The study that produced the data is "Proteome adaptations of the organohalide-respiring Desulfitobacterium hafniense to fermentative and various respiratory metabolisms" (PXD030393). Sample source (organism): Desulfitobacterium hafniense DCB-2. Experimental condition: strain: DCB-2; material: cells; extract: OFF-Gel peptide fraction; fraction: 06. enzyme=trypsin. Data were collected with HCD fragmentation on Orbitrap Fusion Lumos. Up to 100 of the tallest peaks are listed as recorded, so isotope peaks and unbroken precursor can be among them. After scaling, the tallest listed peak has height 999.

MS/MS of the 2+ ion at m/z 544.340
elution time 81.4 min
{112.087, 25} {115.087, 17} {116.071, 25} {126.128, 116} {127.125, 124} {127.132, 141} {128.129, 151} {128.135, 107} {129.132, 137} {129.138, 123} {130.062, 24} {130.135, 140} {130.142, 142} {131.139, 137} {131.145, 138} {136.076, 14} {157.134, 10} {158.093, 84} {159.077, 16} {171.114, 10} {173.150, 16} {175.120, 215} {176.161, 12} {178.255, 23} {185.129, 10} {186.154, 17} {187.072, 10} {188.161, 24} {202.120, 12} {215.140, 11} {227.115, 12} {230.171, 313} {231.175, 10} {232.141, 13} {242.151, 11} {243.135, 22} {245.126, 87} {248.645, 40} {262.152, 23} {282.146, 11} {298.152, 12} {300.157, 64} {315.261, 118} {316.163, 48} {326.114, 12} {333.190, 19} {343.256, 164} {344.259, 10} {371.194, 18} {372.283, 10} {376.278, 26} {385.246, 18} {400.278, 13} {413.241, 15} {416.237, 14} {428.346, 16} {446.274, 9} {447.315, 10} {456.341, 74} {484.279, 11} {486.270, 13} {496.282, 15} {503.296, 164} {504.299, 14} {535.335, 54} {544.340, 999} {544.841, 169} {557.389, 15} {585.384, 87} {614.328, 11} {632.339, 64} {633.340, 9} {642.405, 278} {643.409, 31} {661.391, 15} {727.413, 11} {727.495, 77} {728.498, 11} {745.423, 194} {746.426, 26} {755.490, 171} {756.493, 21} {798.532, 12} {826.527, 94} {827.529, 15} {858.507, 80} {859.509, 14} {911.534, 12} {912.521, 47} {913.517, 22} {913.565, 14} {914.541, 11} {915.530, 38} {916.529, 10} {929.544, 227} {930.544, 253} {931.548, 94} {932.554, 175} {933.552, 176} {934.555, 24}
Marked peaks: y_1 at 175.120, y_2 at 262.152, y_3 at 333.190, y_4 at 446.274, y_5 at 503.296, y_6 at 632.339, y_7 at 745.423, b_1 at 343.256, b_2 at 456.341, b_3 at 585.384, b_4 at 642.405, b_5 at 755.490, b_6 at 826.527, b_7 at 913.565, y_1-NH3 at 158.093, y_2-NH3 at 245.126, y_3-NH3 at 316.163, y_5-NH3 at 486.270, y_6-H2O at 614.328, y_7-H2O at 727.413, a_1 at 315.261, a_2 at 428.346, a_3 at 557.389, a_5 at 727.495, a_6 at 798.532, precursor-H2O(2+) at 535.335, precursor(2+) at 544.340, internal LA-CO at 157.134, internal AS at 159.077, internal GL at 171.114, internal LA at 185.129, internal EG at 187.072, internal IE-CO at 215.140, internal GLA at 242.151, internal IE at 243.135, internal IEG-H2O at 282.146, internal IEG at 300.157, internal EGLA at 371.194, internal IEGL at 413.241, imm R-NH3 at 112.087, whole tag at 230.171, tag reporter at 126.128, tag reporter at 127.125, tag reporter at 127.132, tag reporter at 128.129, tag reporter at 128.135, tag reporter at 129.132, tag reporter at 129.138, tag reporter at 130.135, tag reporter at 130.142, tag reporter at 131.139, tag reporter at 131.145, whole tag isotope at 231.175, b_1 isotope at 344.259, y_5 isotope at 504.299, precursor(2+) isotope at 544.841, y_6 isotope at 633.340, b_4 isotope at 643.409, a_5 isotope at 728.498, y_7 isotope at 746.426, b_5 isotope at 756.493, b_6 isotope at 827.529
Best match: (tmt)-IIEGLASR
Chance of being right: 0.99
Elemental formula: C45[13C]4H87N12[15N]O14
Share of listed intensity explained: 77%
Taxon: Desulfitobacterium hafniense
Observed mass: 1086.665 Da